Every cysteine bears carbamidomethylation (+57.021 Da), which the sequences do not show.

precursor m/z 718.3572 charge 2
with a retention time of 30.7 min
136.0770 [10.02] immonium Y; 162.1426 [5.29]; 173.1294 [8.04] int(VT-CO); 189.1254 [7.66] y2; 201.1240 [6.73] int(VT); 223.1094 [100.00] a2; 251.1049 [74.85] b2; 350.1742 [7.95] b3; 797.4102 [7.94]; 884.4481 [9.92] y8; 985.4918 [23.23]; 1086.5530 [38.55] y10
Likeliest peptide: SYVTTSTRTYSLG
Estimated confidence: very high, 99%
Modifications: none; Formula: C62H98N16O23; Theoretical neutral mass: 1434.6991 Da; Backbone bonds with an ion: 4 of 12; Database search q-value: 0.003; Protein match: Vimentin (Vim, P20152); Protein's organism: Mus musculus; Precursor neutral mass: 1434.700 Da; Peptide ends: one end was not made by the enzyme; Order not fixed by the main ion series: S1-Y2, S6-S11, L12-G13

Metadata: In terms of species, the sample is from Mus musculus. Recorded for this sample: strain: mouse embryonic fibroblasts, K-Ras G12V; material: cells; extract: Hsc70 co-immunoprecipitation. Proteolytic enzyme: trypsin. The spectra were recorded on Q Exactive.